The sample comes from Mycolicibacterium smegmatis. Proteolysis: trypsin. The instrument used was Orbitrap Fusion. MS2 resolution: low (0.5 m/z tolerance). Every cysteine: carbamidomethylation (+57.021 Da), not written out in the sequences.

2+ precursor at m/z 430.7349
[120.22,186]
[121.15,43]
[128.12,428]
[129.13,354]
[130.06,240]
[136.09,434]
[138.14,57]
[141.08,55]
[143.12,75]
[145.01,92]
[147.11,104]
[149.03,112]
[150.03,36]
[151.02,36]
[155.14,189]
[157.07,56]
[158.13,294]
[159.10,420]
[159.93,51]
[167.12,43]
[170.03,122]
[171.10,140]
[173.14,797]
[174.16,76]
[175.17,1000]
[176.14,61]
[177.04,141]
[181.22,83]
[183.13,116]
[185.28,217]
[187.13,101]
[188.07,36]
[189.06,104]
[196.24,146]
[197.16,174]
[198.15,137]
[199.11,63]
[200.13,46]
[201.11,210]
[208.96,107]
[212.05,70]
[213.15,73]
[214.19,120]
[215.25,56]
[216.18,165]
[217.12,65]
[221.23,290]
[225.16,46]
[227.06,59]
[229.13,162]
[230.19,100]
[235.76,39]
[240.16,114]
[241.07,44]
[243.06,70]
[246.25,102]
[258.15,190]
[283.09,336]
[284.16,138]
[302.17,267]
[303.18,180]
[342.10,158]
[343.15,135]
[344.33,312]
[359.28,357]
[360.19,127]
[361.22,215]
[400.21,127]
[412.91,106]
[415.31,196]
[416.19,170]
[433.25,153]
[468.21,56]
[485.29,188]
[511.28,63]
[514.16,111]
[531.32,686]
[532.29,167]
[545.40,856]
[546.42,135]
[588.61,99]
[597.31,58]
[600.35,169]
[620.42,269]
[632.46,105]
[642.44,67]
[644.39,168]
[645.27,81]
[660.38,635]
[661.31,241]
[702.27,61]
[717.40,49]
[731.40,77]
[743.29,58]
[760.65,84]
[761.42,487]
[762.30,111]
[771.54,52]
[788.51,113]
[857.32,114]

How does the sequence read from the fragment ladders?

The precursor, m/z 430.7349 with charge state 2+, has neutral mass 859.455 Da.

The y series goes from the C-terminus, and its starting value is water plus a proton (19.018):
y1 175.17: +156.15 = R
y2 246.25: +71.08 = A
y3 359.28: +113.03 = L/I
y4 545.40: +186.12 = W
y5 660.38: +114.98 = D
y6 761.42: +101.04 = T
From the last y ion to the intact peptide (MH+): 99.04 = V

For the matched peptide, VTDWLAR, the calculated mass is 859.455 Da. Caveat: nothing in these steps tells L from I.

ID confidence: 0.99
Fragment matches: y1-H2O = 157.07; y1-NH3 = 158.13; immonium W = 159.10; a2 = 173.14; y1 = 175.17; b2-H2O = 183.13; b2 = 201.11; y2-NH3 = 229.13; y2 = 246.25; y3 = 359.28; y3 iso1 = 360.19; y4 = 545.40; y4 iso1 = 546.42; b5-H2O = 597.31; y5-H2O = 642.44; y5 = 660.38; y5 iso1 = 661.31; y6 = 761.42; y6 iso1 = 762.30